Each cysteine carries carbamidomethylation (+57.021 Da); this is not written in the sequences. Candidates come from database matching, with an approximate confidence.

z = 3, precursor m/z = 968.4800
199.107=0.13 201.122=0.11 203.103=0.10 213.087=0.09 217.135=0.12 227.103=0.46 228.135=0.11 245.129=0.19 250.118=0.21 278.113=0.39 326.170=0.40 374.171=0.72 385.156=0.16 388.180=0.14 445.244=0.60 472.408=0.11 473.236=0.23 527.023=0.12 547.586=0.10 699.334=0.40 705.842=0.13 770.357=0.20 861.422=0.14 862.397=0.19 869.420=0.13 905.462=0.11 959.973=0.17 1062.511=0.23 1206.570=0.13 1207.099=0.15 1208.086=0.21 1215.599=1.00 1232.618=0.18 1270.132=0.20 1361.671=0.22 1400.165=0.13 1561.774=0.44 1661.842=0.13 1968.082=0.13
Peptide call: FPEVPEAACQLVSLEGLSLYHNCLR selected as M+1 [probable, 90%]
Mods: only the fixed ones
Chemical formula: C128H200N34O39S2
Theoretical neutral mass: 2901.4153 Da
Intensity explained: 63%
Taxon: Homo sapiens
Precursor neutral mass: 2902.418 Da (M+1 peak)
Residues the ladder does not order: F1-P2, P5-E6, A7-V12, S13-L14, G16-L17, S18-L19, Y20-R25
Ion assignments:
199.11 → PE-CO internal
201.12 → SL internal
217.14 → a2
227.10 → PE internal
245.13 → b2
326.17 → PEV internal
374.17 → b3
445.24 → a4
473.24 → b4
699.33 → b6
862.40 → y6
1062.51 → y8
1207.10 → y21-NH3^2
1215.60 → y21^2
1232.62 → y10
1361.67 → y11
1561.77 → y13

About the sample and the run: The sample comes from Homo sapiens. Sample details: material: cultured cells; medium: RPMI 1640 with 10% fetal calf serum. Digestion enzyme: trypsin. Acquired with HCD fragmentation.